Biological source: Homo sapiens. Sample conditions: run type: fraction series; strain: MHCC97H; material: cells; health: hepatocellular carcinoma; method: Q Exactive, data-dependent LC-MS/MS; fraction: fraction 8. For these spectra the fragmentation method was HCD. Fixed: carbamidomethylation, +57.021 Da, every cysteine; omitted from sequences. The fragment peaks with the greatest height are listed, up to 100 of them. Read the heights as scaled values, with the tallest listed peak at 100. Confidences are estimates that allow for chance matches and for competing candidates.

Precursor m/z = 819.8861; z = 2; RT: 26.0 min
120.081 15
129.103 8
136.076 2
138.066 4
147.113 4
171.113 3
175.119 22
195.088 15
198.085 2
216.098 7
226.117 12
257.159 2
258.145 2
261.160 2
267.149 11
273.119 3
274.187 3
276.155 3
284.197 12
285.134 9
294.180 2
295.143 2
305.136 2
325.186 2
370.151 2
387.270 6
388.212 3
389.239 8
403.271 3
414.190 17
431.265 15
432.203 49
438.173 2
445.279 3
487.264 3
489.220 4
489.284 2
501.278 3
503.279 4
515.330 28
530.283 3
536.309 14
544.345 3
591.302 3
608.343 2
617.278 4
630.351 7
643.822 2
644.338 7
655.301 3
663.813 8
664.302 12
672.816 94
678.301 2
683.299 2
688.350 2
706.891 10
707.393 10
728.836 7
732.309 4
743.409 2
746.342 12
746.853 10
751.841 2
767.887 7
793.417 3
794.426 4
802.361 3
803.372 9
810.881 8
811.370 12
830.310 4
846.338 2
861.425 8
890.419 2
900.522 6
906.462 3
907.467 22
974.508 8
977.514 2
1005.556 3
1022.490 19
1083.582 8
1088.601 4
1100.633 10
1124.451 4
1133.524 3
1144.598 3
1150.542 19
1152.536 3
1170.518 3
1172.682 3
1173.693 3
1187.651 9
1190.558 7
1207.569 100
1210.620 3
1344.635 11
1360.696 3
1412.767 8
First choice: FFHGQDNYDQLVR
Confidence: 0.99
Other contenders: nothing close
PTMs: none
Elemental formula: C74H103N21O22
Monoisotopic mass: 1637.7587 Da
Precursor error: -0.6 ppm
Matched intensity: 63%
From protein: Casein kinase II subunit alpha' (CSNK2A2, P19784)
Residues: 233-245
Taxon: Homo sapiens
Order taken from the database: none
What each peak is: 175.12 y1; 274.19 y2; 387.27 y3; 515.33 y4; 630.35 y5; 793.42 y6; 907.47 y7; 1022.49 y8; 1150.54 y9; 1207.57 y10; 1344.64 y11; 672.82 y11++; 746.34 y12++; 295.14 b2; 432.20 b3; 489.22 b4; 617.28 b5; 732.31 b6; 846.34 b7; 1124.45 b9; 683.30 b11++; 257.16 y2-NH3; 388.21 y6-H2O++; 1133.52 y9-NH3; 1190.56 y10-NH3; 663.81 y11-H2O++; 664.30 y11-NH3++; 414.19 b3-H2O; 267.15 a2; 810.88 parent-H2O++; 811.37 parent-NH3++; 195.09 int HG; 285.13 int FH; 438.17 int HGQD; 120.08 Imm-F; 136.08 Imm-Y